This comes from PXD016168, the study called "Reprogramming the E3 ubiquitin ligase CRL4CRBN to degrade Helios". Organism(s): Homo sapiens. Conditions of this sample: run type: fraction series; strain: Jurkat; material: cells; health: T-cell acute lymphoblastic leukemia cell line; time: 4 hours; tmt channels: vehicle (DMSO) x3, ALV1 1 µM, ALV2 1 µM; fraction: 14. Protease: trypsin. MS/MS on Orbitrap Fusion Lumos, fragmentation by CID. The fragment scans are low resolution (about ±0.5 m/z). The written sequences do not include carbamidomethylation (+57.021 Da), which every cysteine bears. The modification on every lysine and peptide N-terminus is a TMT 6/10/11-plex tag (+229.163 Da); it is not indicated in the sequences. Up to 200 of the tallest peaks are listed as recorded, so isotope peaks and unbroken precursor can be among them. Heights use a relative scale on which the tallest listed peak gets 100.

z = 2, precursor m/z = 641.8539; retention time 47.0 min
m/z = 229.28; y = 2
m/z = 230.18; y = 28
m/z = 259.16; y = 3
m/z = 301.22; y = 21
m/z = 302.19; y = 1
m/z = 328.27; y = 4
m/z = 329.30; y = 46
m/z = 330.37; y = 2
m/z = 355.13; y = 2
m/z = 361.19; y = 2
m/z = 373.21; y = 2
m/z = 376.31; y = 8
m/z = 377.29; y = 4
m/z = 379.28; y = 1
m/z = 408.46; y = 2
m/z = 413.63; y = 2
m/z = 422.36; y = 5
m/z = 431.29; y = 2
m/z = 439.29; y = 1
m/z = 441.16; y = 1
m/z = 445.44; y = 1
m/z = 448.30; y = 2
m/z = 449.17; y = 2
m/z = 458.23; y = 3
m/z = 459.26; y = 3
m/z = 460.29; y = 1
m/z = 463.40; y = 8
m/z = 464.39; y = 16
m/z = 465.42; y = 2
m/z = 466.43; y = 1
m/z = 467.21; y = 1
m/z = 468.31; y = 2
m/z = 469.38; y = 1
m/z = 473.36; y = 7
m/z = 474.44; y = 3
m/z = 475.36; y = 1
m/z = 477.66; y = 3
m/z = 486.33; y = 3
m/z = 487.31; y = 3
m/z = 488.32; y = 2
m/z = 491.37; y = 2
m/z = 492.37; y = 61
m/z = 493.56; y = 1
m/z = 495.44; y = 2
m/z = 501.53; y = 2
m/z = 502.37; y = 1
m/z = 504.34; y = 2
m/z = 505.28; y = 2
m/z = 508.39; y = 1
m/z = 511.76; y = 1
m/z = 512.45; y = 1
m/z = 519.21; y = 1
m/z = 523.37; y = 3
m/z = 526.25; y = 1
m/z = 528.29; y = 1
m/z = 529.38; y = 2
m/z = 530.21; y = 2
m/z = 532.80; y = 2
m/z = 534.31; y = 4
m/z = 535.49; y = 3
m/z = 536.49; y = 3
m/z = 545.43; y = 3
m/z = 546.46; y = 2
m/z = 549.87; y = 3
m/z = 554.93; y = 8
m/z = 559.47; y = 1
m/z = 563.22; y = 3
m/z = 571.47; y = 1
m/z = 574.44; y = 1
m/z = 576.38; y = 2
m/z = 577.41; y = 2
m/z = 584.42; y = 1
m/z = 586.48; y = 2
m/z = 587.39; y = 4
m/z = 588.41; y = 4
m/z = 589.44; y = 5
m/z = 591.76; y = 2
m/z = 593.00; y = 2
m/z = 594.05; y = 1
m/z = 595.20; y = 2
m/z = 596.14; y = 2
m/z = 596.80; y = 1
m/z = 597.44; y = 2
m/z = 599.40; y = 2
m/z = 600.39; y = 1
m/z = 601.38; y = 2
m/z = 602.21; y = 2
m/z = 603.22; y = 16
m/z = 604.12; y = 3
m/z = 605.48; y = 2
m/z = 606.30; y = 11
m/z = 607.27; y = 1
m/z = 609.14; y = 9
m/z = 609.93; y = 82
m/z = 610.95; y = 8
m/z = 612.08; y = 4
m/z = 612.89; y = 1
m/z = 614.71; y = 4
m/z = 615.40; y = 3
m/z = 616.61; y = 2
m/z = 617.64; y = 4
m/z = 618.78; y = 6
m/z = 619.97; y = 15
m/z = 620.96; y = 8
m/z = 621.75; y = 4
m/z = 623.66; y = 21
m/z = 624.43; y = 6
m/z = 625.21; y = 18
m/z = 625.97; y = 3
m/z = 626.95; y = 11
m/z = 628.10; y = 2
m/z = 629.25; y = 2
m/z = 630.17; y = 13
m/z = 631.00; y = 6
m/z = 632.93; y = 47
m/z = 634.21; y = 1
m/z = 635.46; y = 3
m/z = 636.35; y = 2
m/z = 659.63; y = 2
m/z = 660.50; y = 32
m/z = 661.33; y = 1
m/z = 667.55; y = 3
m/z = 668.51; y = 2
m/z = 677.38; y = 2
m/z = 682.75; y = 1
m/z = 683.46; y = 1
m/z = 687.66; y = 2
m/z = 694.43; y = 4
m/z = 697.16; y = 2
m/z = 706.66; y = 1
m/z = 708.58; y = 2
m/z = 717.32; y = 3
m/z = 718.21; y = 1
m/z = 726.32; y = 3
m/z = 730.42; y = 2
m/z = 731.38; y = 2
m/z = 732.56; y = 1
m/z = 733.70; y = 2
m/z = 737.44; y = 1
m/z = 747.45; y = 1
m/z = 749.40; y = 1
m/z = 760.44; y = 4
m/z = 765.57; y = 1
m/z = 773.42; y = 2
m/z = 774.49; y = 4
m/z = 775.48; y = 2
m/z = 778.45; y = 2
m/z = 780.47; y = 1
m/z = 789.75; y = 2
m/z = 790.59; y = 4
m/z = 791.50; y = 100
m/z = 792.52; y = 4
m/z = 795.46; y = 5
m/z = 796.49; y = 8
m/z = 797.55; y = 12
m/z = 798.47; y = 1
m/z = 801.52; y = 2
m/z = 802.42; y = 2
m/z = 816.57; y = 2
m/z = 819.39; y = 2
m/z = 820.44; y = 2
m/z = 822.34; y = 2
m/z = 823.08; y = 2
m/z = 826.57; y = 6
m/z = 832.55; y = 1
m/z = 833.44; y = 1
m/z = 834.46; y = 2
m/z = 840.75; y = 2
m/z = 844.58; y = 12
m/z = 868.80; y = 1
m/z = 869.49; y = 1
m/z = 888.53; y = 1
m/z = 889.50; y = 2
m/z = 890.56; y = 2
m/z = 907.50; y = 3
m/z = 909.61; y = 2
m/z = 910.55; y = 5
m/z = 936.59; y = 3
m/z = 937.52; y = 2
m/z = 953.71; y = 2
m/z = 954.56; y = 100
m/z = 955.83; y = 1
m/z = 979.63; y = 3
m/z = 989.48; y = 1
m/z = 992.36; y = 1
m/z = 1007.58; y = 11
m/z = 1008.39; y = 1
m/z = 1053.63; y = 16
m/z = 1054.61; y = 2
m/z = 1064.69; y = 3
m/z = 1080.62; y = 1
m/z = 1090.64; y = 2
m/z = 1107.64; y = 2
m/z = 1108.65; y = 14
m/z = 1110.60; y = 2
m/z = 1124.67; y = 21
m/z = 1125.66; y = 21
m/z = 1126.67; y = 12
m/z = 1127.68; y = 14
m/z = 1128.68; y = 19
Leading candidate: VYPAPSYTR
Estimated probability: 0.99
Mods: only the fixed ones; Formula: C57[13C]4H92N13[15N]O16; Precursor error: +1.0 ppm; Backbone bonds with an ion: 7 of 8; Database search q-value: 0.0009; From protein: Roquin-1 (RC3H1, Q5TC82); Location: 675-683; Taxon: Homo sapiens
Peak annotations: 954.56 y8, 791.50 y7, 492.37 b2, 632.93 prec-H2O(2+), 329.30 b1, 660.50 b4, 301.22 a1, 464.39 a2, 1108.65 b8, 844.58 b6, 606.30 y5-NH3, 1007.58 b7, 826.57 b6-H2O, 589.44 b3, 792.52 y7+i, 694.43 y6, 774.49 y7-NH3, 936.59 y8-H2O, 979.63 a7, 1090.64 b8-H2O, 677.38 y6-NH3, 775.48 y7-NH3+i, 661.33 b4+i, 607.27 y5-NH3+i, 1008.39 b7+i, 493.56 b2+i